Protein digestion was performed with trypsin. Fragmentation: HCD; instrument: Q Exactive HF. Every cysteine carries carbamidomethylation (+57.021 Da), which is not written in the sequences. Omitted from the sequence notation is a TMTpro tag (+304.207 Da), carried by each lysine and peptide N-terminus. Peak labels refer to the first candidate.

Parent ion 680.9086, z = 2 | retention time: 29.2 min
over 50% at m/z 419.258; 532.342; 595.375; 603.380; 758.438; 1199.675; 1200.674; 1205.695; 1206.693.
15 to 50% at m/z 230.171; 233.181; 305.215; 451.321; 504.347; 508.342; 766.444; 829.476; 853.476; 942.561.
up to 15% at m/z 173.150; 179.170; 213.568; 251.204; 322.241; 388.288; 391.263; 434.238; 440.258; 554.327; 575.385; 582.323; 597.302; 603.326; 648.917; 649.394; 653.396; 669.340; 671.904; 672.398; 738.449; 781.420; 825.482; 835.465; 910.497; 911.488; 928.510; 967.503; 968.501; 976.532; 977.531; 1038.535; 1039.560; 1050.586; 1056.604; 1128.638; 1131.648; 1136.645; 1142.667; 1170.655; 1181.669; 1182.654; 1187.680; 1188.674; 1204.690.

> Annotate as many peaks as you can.
mz,ion
451.321,y1 +K
508.342,y2 +G
595.375,y3 +S
758.438,y4 +Y
829.476,y5 +A
942.561,y6 +L
419.258,b1 +N
532.342,b2 +L
603.380,b3 +A
766.444,b4 +Y
853.476,b5 +S
910.497,b6 +G
835.465,b5-18
391.263,a1
504.347,a2
575.385,a3
738.449,a4
825.482,a5
671.904,precursor-18(2+)
672.398,precursor-17(2+)
305.215,cleaved tag

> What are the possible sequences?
{"NLAYSGK": "99%"}

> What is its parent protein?
26S proteasome non-ATPase regulatory subunit 10 (PSMD10, O75832), residues 12 to 18.